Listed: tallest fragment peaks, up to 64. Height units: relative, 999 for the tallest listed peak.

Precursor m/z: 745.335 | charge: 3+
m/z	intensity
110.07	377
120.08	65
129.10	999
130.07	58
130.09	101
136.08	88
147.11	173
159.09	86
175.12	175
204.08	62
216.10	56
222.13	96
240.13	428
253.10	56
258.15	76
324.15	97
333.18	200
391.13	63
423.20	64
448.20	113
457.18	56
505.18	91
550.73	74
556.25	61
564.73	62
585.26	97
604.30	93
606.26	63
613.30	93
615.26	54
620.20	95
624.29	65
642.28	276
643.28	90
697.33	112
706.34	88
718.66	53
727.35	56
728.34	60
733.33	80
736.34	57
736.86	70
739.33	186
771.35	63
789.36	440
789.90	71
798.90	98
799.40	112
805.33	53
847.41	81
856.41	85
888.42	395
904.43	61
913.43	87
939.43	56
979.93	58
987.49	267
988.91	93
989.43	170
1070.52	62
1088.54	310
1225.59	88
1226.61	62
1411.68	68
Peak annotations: 147.11 (y1+) | 333.18 (y3+) | 448.20 (y4+) | 585.26 (y5+) | 642.28 (y6+) | 789.36 (y7+) | 888.42 (y8+) | 987.49 (y9+) | 1088.54 (y10+) | 1225.59 (y11+) | 613.30 (y11++) | 1411.68 (y12+) | 706.34 (y12++) | 798.90 (y14++) | 856.41 (y15++) | 913.43 (y16++) | 258.15 (b2+) | 979.93 (b17++) | 129.10 (y1-H2O+) | 130.09 (y1-NH3+) | 130.07 (y2-NH3++) | 771.35 (y7-H2O+) | 1070.52 (y10-H2O+) | 604.30 (y11-H2O++) | 697.33 (y12-H2O++) | 789.90 (y14-H2O++) | 847.41 (y15-H2O++) | 904.43 (y16-H2O++) | 240.13 (b2-H2O+) | 391.13 (b3-H2O+) | 505.18 (b4-H2O+) | 620.20 (b5-H2O+) | 564.73 (b9-H2O++) | 615.26 (b10-H2O++) | 739.33 (precursor-H2O+++) | 253.10 (HD internal) | 324.15 (WH internal) | 457.18 (FGHD internal) | 110.07 (imm(H)) | 120.08 (imm(F)) | 159.09 (imm(W)) | 799.40 (y14++ M+1)
Proposed peptide: EKC[+47.9847]NDGKWHTVVFGHDGEK, 0.90
Modified residues: trioxidation on C3 | Elemental formula: C95H140N28O33S | Calculated monoisotopic mass: 2232.9858 Da | Cleavages seen: 16 of 18 | Source protein: Laminin subunit alpha-3 (LAMA3, Q16787) | Position in protein: 3061-3079 | Taxon: Homo sapiens | Order taken from the database: E1-K2, G6-K7

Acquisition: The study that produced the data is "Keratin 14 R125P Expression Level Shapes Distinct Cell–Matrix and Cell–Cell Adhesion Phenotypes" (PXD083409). Sampled organism(s): Homo sapiens. Recorded for this sample: material: integrin adhesion complexes from keratinocytes; time: 72 h culture; extract: DTBP-crosslinked integrin adhesion complex isolation, in-gel trypsin digestion. The proteins were cleaved with trypsin. These spectra were measured on Q Exactive HF.